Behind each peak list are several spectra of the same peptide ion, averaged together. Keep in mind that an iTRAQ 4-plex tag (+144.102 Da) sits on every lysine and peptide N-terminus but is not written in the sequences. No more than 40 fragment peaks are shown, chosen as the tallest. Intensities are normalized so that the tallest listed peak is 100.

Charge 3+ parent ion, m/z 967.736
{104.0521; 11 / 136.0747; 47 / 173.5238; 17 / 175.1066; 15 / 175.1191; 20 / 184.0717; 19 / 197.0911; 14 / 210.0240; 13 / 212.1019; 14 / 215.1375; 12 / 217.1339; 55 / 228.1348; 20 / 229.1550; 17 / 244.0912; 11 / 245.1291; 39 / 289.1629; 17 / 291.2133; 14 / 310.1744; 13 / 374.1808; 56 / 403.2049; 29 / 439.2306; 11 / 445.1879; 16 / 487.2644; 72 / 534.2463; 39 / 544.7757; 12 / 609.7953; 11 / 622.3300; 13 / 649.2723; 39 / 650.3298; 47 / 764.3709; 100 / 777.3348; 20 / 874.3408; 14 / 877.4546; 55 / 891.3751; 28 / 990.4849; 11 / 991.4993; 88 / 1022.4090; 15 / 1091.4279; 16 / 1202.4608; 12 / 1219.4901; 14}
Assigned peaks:
- y1+, 175.12
- y2+, 289.16
- y3+, 403.20
- y4+, 534.25
- y5+, 649.27
- y6+, 777.33
- y7+, 891.38
- y8+, 1022.41
- b2+, 374.18
- b3+, 487.26
- b4+, 650.33
- b5+, 764.37
- b6+, 877.45
- b7+, 991.50
- y7-NH3+, 874.34
- y9-H3PO4+, 1091.43
- y10-H3PO4+, 1219.49
- a4+, 622.33
- int. NP, 212.10
- int. PF-CO, 217.13
- int. NL, 228.13
- int. QD, 244.09
- int. PF, 245.13
- int. NLNP, 439.23
- immonium M, 104.05
- immonium Y, 136.07
Putative peptide: NDLYNLNPFMSMQS(+79.97)MNQDMNNR
Assignment confidence: 0.95
Also possible: nothing close
Modifications: phosphorylation on S14; Calculated mass: 2900.1873 Da; Bond coverage: 14 of 21; Residues whose order the peaks leave open: N1-D2, P8-S14

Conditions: The sample derives from Plasmodium falciparum. The data were collected using HCD fragmentation.